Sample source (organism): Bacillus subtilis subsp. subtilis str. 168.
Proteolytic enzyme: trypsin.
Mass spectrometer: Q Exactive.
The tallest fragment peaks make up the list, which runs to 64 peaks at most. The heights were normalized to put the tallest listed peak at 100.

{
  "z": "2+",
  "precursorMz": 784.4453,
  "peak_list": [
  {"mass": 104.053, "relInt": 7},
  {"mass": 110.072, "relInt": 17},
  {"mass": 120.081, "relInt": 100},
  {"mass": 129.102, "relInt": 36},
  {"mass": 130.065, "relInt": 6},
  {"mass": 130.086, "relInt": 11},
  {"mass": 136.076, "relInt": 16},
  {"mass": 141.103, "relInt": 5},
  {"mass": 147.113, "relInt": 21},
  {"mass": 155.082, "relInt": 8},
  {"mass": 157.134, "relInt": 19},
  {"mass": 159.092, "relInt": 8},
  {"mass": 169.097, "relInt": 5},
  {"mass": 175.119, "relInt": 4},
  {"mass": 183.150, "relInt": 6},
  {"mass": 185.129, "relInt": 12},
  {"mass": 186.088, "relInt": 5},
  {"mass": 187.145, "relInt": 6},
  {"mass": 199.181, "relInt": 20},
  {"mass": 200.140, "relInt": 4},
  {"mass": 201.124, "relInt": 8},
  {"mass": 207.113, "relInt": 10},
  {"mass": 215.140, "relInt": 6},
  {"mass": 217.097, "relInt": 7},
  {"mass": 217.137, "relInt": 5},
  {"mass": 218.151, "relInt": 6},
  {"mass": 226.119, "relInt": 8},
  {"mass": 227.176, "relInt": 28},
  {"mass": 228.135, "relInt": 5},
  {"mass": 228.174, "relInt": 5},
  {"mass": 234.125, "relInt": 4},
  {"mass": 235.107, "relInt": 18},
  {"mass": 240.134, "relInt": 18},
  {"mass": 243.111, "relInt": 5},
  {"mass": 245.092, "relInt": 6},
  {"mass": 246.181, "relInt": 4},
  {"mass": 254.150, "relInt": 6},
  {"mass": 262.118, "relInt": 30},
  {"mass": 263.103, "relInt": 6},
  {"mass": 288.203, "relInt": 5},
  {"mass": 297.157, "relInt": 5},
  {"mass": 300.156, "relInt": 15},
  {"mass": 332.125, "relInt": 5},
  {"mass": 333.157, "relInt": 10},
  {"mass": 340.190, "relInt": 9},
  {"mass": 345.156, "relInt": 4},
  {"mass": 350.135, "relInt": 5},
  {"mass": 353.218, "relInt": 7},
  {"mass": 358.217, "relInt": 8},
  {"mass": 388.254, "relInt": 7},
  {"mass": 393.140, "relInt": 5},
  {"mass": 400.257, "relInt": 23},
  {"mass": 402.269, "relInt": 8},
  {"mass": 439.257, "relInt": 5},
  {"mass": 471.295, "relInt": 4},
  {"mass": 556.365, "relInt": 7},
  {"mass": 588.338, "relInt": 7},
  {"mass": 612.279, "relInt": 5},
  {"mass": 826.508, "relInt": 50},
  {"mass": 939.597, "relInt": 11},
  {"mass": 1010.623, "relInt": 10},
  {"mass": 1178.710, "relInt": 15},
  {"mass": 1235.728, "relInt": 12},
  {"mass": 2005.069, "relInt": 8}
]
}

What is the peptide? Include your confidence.
  FNAGPAALPLEVLQK (confidence 0.99)

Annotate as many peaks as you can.
120.081: imm(F); 826.508: y7; 129.102: y1-H2O; 262.118: b2; 147.113: y1; 240.134: int. PAA; 1178.710: y11; 1235.728: y12; 939.597: y8; 130.086: y1-NH3; 333.157: b3; 1010.623: y9; 226.119: int. AGP; 353.218: int. PAAL; 388.254: y3; 245.092: b2-NH3; 612.279: b7-NH3; 439.257: int. PLEV; 297.157: int. AGPA; 243.111: int. NAG; 234.125: a2

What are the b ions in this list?
b2 and b3.

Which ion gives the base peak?
The ion imm(F) accounts for m/z 120.081: the immonium ion of phenylalanine.

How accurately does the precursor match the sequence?
Calculated m/z: 784.4458; error: -0.6 ppm.

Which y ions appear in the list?
y1, y3, y7, y8, y9, y11 and y12.